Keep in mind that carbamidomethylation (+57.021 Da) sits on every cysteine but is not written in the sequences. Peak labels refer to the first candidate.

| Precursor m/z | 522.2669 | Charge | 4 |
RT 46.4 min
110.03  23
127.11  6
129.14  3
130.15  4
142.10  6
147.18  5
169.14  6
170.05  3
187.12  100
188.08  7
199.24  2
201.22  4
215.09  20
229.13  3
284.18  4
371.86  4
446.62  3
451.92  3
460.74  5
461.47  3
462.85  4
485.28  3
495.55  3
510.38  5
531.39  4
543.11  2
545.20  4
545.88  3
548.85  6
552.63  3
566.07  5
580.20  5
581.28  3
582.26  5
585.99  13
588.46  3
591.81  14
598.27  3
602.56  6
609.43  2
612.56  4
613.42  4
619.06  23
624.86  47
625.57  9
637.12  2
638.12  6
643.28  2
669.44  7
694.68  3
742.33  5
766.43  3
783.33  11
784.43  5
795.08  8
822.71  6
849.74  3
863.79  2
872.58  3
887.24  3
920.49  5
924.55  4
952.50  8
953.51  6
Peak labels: [(147.18, "y1"), (284.18, "y2"), (485.28, "y4"), (598.27, "y5"), (669.44, "y6"), (783.33, "y7"), (920.49, "y8"), (591.81, "y15^3"), (624.86, "y16^3"), (215.09, "b2"), (187.12, "a2"), (585.99, "y15-H2O^3 or y15-NH3^3"), (619.06, "y16-H2O^3 or y16-NH3^3"), (110.03, "imm(H)"), (784.43, "y7 M+1")]
Sequences that fit:
* DVVEDNRQPLHNALSNHK 99%
Matched intensity: 58% | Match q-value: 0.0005 | From protein: Putative major capsid protein (SPN3US_0075, G5DEG8) | Protein's organism: Salmonella phage | Observed mass: 2085.038 Da

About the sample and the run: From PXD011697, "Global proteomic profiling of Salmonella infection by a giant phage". Derived from Salmonella phage SPN3US. Experimental condition: material: cells; medium: M9CA medium with glucose. For digestion, trypsin was used. The instrument was Orbitrap Fusion Lumos. Fragments were measured at unit resolution, so match them within 0.5 m/z.